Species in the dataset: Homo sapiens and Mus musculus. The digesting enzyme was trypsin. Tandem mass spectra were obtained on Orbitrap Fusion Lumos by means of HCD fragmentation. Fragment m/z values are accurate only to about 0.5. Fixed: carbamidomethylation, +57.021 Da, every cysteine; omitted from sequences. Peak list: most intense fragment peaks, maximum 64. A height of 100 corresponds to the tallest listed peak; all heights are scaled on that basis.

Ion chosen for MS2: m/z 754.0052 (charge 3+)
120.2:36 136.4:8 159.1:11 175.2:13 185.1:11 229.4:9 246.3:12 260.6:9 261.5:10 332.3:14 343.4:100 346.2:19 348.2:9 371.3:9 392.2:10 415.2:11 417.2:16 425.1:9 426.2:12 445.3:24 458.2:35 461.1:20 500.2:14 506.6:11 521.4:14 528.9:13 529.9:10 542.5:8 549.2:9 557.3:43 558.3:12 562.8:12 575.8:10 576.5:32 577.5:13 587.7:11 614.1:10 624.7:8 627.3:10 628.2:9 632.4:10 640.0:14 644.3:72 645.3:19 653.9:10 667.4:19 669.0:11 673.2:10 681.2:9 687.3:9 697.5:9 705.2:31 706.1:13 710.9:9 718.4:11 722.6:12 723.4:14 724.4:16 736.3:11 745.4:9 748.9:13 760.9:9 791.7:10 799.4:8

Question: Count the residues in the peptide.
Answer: The peptide is 19 residues long.

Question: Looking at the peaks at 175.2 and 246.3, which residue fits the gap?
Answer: gap=71.1; residue=alanine (A); residue mass=71.0

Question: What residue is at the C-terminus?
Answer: R, arginine.

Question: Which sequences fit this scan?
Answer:
- PSPYMFQCITEDFSVDPAR	0.99

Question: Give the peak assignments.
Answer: imm(F) (120.2), y1 (175.2), b2 (185.1), y2 (246.3), y3 (343.4), b4 (445.3), y4 (458.2), y5 (557.3), b9(2+) (562.8), b5 (576.5), b5 13C (577.5), y6 (644.3), y6 13C (645.3), y12(2+) or b6-18 (705.2), b6 (723.4)

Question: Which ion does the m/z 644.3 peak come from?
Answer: The peak at m/z 644.3 is assigned to y6, which represents the last 6 residues (SVDPAR), charge 1+.

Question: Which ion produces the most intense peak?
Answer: m/z 343.4 is y3: the last 3 residues (PAR), charge 1+.

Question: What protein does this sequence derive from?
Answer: Chronophin (Pdxp, P60487, Mus musculus), residues 210 to 228 (other genes whose proteins hold it: 1).

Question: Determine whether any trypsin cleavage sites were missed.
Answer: Count: 0.